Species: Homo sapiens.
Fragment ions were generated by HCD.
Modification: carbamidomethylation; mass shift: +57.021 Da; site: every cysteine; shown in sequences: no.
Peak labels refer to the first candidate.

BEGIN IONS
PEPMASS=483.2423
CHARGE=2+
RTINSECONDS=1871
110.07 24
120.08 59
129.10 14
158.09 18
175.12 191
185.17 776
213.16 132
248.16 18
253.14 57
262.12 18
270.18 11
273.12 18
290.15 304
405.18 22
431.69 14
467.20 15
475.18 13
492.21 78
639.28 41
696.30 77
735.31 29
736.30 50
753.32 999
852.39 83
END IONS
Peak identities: imm(F) at 120.08, y1-17 at 158.09, y1 at 175.12, a2 at 185.17, b2 at 213.16, GGF internal at 262.12, b3 at 270.18, y2-17 at 273.12, y2 at 290.15, y3 at 405.18, y4-17 at 475.18, y4 at 492.21, y5 at 639.28, y6 at 696.30, y7-18 at 735.31, y7-17 at 736.30, y7 at 753.32, y8 at 852.39
Candidates, best first:
#1 LVGGFSDDR (0.99)
Mass error: +8.9 ppm; Protein match: Protein N-terminal asparagine amidohydrolase (NTAN1, Q96AB6); Location: 125-133; Species: Homo sapiens; Order not fixed by the main ion series: none